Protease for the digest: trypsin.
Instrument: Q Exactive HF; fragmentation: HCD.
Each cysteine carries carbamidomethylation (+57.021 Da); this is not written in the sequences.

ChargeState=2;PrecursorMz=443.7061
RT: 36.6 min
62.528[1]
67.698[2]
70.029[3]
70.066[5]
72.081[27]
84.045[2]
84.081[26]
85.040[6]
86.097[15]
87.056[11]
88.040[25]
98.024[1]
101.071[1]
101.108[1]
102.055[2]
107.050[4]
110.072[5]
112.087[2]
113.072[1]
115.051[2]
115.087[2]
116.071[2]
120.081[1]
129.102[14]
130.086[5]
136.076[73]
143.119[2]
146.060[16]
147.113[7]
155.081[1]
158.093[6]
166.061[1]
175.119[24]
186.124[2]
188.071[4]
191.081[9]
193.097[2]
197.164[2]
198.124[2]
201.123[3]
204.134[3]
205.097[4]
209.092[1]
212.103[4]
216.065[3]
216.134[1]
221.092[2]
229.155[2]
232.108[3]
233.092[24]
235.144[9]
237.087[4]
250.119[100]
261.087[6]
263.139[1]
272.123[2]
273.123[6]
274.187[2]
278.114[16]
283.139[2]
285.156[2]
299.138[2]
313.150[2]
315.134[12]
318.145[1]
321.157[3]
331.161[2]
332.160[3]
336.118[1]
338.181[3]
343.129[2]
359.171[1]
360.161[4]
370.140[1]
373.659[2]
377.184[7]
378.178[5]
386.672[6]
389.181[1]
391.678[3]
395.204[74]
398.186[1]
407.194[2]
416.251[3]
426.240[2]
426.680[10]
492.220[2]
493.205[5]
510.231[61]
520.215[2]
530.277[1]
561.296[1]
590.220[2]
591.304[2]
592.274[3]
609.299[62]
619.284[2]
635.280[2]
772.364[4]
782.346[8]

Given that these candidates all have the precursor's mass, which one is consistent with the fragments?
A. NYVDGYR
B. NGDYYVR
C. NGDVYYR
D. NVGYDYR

A. The counts of b and y ions that match are 8 for A, 3 for B, 3 for C and 3 for D.

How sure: 0.99
Labelled peaks: 250.119: a2, 395.204: y3, 136.076: Y immonium, 609.299: y5, 510.231: y4, 72.081: V immonium, 88.040: D immonium, 175.119: y1, 278.114: b2, 87.056: a1, 235.144: int. YV-CO, 377.184: b3, 158.093: y1-NH3, 261.087: b2-NH3, 493.205: y4-NH3, 378.178: y3-NH3, 772.364: y6, 321.157: y2-NH3, 592.274: y5-NH3, 338.181: y2, 193.097: int. GY-CO, 492.220: y4-H2O, 112.087: R-NH3 immonium, 272.123: int. VDG, 221.092: int. GY, 263.139: int. YV, 359.171: b3-H2O, 336.118: int. DGY